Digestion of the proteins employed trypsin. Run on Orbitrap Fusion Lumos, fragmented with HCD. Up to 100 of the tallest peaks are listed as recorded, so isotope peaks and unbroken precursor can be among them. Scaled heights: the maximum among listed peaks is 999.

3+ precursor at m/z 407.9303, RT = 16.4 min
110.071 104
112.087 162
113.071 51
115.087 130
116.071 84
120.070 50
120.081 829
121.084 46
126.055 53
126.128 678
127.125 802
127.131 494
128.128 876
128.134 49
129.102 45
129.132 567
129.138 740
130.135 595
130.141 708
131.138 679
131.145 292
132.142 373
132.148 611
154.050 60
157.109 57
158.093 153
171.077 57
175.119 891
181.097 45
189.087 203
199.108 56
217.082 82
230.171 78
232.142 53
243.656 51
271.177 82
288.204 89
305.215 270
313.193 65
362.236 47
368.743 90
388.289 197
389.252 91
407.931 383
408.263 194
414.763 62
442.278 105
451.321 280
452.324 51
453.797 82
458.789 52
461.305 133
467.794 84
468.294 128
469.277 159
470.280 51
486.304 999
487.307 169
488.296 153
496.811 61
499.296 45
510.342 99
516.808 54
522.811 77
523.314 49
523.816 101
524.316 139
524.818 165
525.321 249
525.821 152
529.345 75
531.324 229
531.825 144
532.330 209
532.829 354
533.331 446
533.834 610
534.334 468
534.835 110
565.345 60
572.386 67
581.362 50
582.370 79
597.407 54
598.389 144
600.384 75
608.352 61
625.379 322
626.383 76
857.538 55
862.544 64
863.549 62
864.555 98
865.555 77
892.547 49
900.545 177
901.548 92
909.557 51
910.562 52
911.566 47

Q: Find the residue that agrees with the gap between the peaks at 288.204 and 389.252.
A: The gap is 101.048, which matches threonine (T), residue mass 101.048.

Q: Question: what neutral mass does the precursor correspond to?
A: By the relation M = (m/z − 1.00728) × 3, M is 1220.769 Da.

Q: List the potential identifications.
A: FK[TMTpro]RPTLR, 98%

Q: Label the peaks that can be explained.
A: 486.304 y4, 175.119 y1, 128.128 tag reporter, 120.081 immonium F, 127.125 tag reporter, 129.138 tag reporter, 130.141 tag reporter, 131.138 tag reporter, 126.128 tag reporter, 132.148 tag reporter, 130.135 tag reporter, 129.132 tag reporter, 127.131 tag reporter, 407.931 precursor 3+, 132.142 tag reporter, 625.379 y5-NH3, 131.145 tag reporter, 305.215 cleaved tag, 408.263 precursor 3+ 13C, 487.307 y4 13C, 112.087 immonium R-NH3, 469.277 y4-NH3, 158.093 y1-NH3, 468.294 y4-H2O, 389.252 y3, 368.743 b3 2+, 288.204 y2, 467.794 b5 2+, 271.177 y2-NH3, 626.383 y5-NH3 13C, 529.345 y6-NH3 2+, 313.193 y5-NH3 2+, 157.109 y1-H2O, 458.789 b5-H2O 2+, 243.656 y4 2+, 470.280 y4-NH3 13C, 128.134 tag reporter, 121.084 immonium F 13C

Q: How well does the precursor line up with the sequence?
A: Expected m/z 407.9299; deviation +1.0 ppm.

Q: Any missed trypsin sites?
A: Missed sites: 1, after K2.

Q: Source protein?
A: Troponin I, cardiac muscle (Tnni3, P48787), residues 140 to 146.